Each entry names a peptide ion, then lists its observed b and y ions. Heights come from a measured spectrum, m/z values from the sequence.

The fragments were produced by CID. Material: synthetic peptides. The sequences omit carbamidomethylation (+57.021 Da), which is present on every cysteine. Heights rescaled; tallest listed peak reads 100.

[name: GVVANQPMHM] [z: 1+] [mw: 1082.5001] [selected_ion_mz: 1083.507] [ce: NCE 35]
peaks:
418.158	2 "y3+"
515.211	56 "y4+"
569.304	5 "b6+"
643.269	2 "y5+"
757.312	13 "y6+"
797.397	10 "b8+"
828.349	18 "y7+"
927.418	10 "y8+"
934.456	100 "b9+"

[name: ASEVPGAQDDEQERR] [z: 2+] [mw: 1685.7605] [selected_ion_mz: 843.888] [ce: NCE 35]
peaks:
288.119	6 "b3+"
331.220	14 "y2+"
387.187	3 "b4+"
460.263	2 "y3+"
484.240	1 "b5+"
538.242	3 "y8++"
541.262	2 "b6+"
573.760	6 "y9++"
588.321	11 "y4+"
602.271	13 "y10++"
612.299	6 "b7+"
650.797	80 "y11++"
700.332	100 "y12++"
717.364	60 "y5+"
740.357	4 "b8+"
756.832	7 "b14++"
764.853	10 "y13++"
808.369	5 "y14++"
832.391	51 "y6+"
855.384	3 "b9+"
947.418	3 "y7+"
970.411	18 "b10+"
1075.476	1 "y8+"
1099.454	3 "b11+"
1146.513	1 "y9+"
1203.535	2 "y10+"
1300.588	10 "y11+"
1356.555	9 "b13+"
1512.656	7 "b14+"

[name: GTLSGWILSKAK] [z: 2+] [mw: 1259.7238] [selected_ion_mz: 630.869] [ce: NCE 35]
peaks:
218.150	8 "y2+"
272.160	3 "b3+"
330.226	1 "y6++"
346.245	10 "y3+"
359.193	10 "b4+"
416.214	8 "b5+"
423.266	2 "y7++"
433.277	41 "y4+"
451.777	6 "y8++"
495.293	55 "y9++"
522.298	2 "b10++"
546.361	60 "y5+"
551.835	100 "y10++"
557.816	13 "b11++"
602.293	95 "b6+"
659.445	59 "y6+"
715.377	11 "b7+"
828.461	10 "b8+"
845.524	49 "y7+"
902.546	81 "y8+"
915.493	9 "b9+"
989.578	79 "y9+"
1043.588	8 "b10+"
1102.662	13 "y10+"
1114.625	30 "b11+"

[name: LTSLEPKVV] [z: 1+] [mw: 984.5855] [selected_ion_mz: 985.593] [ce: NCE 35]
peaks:
442.302	55 "y4+"
544.298	6 "b5+"
571.345	2 "y5+"
684.429	3 "y6+"
769.445	10 "b7+"
771.461	9 "y7+"
868.514	100 "b8+"

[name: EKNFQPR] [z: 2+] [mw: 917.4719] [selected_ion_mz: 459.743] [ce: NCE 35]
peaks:
175.119	16 "y1+"
258.145	10 "b2+"
260.132	2 "b4++"
272.172	72 "y2+"
274.153	4 "y4++"
324.161	5 "b5++"
331.174	6 "y5++"
372.188	21 "b3+"
372.687	12 "b6++"
395.222	21 "y6++"
400.230	40 "y3+"
519.256	10 "b4+"
547.299	33 "y4+"
647.315	6 "b5+"
661.342	100 "y5+"
744.367	4 "b6+"
789.437	2 "y6+"

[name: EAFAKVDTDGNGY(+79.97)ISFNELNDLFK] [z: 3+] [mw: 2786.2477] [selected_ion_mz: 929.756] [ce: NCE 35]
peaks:
294.181	3 "y2+"
318.671	2 "y5++"
323.682	1 "b6++"
348.155	4 "b3+"
407.265	6 "y3+"
419.193	7 "b4+"
431.719	2 "b8++"
489.232	4 "b9++"
496.756	3 "y8++"
517.743	2 "b10++"
522.292	15 "y4+"
547.287	5 "b5+"
570.290	5 "y9++"
574.765	5 "b11++"
603.275	7 "b12++"
613.806	9 "y10++"
636.335	32 "y5+"
646.356	3 "b6+"
670.348	23 "y11++"
724.790	47 "b13++"
749.419	38 "y6+"
761.383	7 "b7+"
781.332	18 "b14++"
791.863	10 "y12++"
820.374	12 "y13++"
824.848	15 "b15++"
862.430	13 "b8+"
877.395	17 "y14++"
878.462	47 "y7+"
898.382	29 "b16++"
905.906	17 "y15++"
955.404	3 "b17++"
963.419	4 "y16++"
977.457	6 "b9+"
992.505	54 "y8+"
1013.943	5 "y17++"
1019.925	18 "b18++"
1034.479	6 "b10+"
1071.457	7 "y18++"
1076.467	8 "b19++"
1120.991	6 "y19++"
1133.489	18 "b20++"
1139.573	31 "y9+"
1148.522	10 "b11+"
1185.038	5 "y20++"
1191.002	5 "b21++"
1205.543	1 "b12+"
1220.557	4 "y21++"
1226.605	100 "y10+"
1247.544	14 "b22++"
1321.078	8 "b23++"
1329.610	4 "y23++"
1339.689	32 "y11+"
1448.573	15 "b13+"
1561.657	8 "b14+"
1639.740	1 "y13+"
1648.689	3 "b15+"
1795.757	2 "b16+"

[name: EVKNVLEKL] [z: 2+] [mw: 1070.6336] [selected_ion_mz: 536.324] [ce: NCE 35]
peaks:
260.197	29 "y2+"
389.239	14 "y3+"
422.269	43 "y7++"
470.777	43 "b8++"
471.256	100 "b4+"
502.324	14 "y4+"
715.435	29 "y6+"
812.451	29 "b7+"
843.530	14 "y7+"